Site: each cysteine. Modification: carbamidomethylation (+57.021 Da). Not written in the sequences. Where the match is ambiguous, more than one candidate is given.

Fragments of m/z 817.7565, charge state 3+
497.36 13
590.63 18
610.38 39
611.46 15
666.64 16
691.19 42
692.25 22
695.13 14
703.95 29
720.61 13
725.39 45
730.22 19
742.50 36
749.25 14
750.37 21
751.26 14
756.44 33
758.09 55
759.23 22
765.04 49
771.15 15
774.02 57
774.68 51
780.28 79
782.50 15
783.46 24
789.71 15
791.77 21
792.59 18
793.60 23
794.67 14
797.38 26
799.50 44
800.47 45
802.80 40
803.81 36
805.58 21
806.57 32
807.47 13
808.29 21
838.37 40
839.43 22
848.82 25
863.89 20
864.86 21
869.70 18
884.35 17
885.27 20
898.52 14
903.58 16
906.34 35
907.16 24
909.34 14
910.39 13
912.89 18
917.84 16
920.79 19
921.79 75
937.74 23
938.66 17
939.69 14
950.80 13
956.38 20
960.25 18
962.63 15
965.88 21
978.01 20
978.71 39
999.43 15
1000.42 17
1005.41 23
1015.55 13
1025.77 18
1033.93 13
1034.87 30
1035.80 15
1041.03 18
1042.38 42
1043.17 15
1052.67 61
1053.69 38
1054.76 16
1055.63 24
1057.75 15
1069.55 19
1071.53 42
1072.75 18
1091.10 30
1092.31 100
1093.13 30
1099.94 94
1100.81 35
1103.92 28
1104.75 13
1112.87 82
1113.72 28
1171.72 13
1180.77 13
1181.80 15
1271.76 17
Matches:
1. (+26.02)-NIDGSKDISDVTKDVIDILDHL 50%
Explained peaks: y4 (497.36) | y5 (610.38) | y5 isotope (611.46) | y12^2 (691.19) | y6 (725.39) | b7 (756.44) | b14^2 (758.09) | y7 (838.37) | y7 isotope (839.43) | b16^2 (863.89) | y16^2 (906.34) | b17^2 (921.79) | b18^2 (978.01) | b19^2 (1034.87) | y19^2 (1042.38) | y9 (1052.67) | y9 isotope (1053.69) | b10 (1071.53) | b20^2 (1092.31) | y20^2 (1099.94) | y10 (1180.77)

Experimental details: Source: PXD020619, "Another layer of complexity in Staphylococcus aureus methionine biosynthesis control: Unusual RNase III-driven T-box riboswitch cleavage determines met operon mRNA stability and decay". Sample origin: Staphylococcus aureus subsp. aureus str. Newman. Proteolysis: trypsin. Ion dissociation was performed by CID. The fragment scans are low resolution (about ±0.5 m/z).